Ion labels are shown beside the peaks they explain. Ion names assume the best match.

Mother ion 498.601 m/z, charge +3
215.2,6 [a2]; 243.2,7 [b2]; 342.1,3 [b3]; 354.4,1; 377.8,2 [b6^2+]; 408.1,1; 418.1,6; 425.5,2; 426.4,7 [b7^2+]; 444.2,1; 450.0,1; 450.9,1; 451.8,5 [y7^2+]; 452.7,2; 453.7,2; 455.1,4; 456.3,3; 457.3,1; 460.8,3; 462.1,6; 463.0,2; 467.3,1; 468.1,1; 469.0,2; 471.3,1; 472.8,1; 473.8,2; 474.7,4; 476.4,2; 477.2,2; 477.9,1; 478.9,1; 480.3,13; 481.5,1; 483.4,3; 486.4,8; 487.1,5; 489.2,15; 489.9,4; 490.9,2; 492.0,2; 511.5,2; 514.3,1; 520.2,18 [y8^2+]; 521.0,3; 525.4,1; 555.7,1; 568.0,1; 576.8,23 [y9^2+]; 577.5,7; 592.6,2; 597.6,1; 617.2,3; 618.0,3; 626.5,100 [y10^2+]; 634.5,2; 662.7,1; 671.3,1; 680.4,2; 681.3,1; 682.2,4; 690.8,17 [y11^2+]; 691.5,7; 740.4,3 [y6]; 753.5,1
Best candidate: IEVLHR[Label:13C(6)]PENC[Carbamidomethyl]SK[Label:13C(6)]
Confidence in the match: high, 99%
Mods: a heavy SILAC label on R6, carbamidomethylation on C10 and a heavy SILAC label on K12 | Theoretical neutral mass: 1492.7859 Da | Bonds covered: 7 of 11 | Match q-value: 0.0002 | Protein match: Peptidyl-prolyl cis-trans isomerase FKBP7 (Fkbp7, O54998) | Residues: 33-44 | Precursor neutral mass: 1492.781 Da

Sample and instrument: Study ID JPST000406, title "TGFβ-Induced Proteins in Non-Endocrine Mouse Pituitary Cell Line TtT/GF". Sample source (organism): Mus musculus. Sample conditions: strain: TtT/GF; material: cultured cells; silac mix: vehicle (light) and TGFβ (heavy); fraction: fraction 15. Digested with trypsin. Acquisition was done on LTQ Orbitrap. Low-resolution MS/MS; allow 0.5 m/z on fragment masses.